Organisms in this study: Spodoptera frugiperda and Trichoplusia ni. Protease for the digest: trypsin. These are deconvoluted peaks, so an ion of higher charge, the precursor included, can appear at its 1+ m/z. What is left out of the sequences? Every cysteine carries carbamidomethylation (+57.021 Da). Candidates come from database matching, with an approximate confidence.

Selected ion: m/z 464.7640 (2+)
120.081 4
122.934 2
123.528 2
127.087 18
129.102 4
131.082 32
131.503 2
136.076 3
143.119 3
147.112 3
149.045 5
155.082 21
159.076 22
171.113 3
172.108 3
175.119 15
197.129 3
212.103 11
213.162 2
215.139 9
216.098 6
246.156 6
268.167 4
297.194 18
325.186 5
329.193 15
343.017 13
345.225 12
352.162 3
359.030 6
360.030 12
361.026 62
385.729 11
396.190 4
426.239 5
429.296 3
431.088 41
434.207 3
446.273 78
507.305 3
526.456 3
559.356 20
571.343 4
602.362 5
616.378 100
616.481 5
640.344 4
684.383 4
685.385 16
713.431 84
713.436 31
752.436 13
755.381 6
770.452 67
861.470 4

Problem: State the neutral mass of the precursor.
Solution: M = (m/z − 1.00728) × 2 = 927.513 Da.

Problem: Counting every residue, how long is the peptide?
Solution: It contains 10 residues.

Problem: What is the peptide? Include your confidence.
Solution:
1. SAGPGLTVAR	99%

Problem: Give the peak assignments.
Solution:
175.12,y1
246.16,y2
345.23,y3
446.27,y4
559.36,y5
616.38,y6
713.43,y7
770.45,y8
385.73,y8(2+)
159.08,b2
216.10,b3
752.44,y8-18
352.16,b5-18
131.08,a2
127.09,internal GP-28
143.12,internal GL-28
155.08,internal GP
171.11,internal GL
197.13,internal LT-18
212.10,internal GPG
215.14,internal LT
268.17,internal PGL
325.19,internal GPGL

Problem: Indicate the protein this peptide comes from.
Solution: Protein preli-like (LOC118275851, A0A9R0EPY6, Spodoptera frugiperda), residues 112 to 121; it is shared, with other genes numbering 3.